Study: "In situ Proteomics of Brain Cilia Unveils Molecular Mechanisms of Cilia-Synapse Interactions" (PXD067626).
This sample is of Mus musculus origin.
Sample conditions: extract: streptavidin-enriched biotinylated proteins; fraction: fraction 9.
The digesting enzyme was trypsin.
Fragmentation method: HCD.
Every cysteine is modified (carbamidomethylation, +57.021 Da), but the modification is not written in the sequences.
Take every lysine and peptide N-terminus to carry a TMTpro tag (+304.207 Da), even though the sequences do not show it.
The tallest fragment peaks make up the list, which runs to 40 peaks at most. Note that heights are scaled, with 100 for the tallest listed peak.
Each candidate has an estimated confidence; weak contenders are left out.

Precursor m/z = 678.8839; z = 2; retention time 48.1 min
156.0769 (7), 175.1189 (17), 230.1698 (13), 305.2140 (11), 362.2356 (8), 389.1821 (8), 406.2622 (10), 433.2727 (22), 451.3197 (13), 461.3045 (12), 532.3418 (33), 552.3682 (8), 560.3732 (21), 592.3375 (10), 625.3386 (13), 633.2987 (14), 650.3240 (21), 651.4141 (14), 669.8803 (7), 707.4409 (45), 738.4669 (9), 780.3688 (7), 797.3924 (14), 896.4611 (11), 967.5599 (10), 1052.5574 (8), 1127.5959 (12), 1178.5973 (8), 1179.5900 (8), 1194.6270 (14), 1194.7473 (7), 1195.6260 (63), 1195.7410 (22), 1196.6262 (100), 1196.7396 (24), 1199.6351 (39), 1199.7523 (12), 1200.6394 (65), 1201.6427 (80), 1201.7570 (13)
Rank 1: GVVFPYQSR (almost certain, 99%)
Mods: only the fixed ones
Species: Mus musculus
Order taken from the database: P5-Y6, Q7-S8
Ions assigned:
156.0769 7 none
175.1189 17 y1
230.1698 13 none
305.2140 11 tag ion
362.2356 8 b1
389.1821 8 int PYQ
406.2622 10 none
433.2727 22 none
451.3197 13 none
461.3045 12 b2
532.3418 33 none
552.3682 8 none
560.3732 21 b3
592.3375 10 none
625.3386 13 none
633.2987 14 y5-NH3
650.3240 21 y5
651.4141 14 none
669.8803 7 prec-H2O^2
707.4409 45 b4
738.4669 9 none
780.3688 7 y6-NH3
797.3924 14 y6
896.4611 11 y7
967.5599 10 b6
1052.5574 8 none
1127.5959 12 none
1178.5973 8 none
1179.5900 8 none
1194.6270 14 none
1194.7473 7 none
1195.6260 63 none
1195.7410 22 none
1196.6262 100 none
1196.7396 24 none
1199.6351 39 none
1199.7523 12 none
1200.6394 65 none
1201.6427 80 none
1201.7570 13 none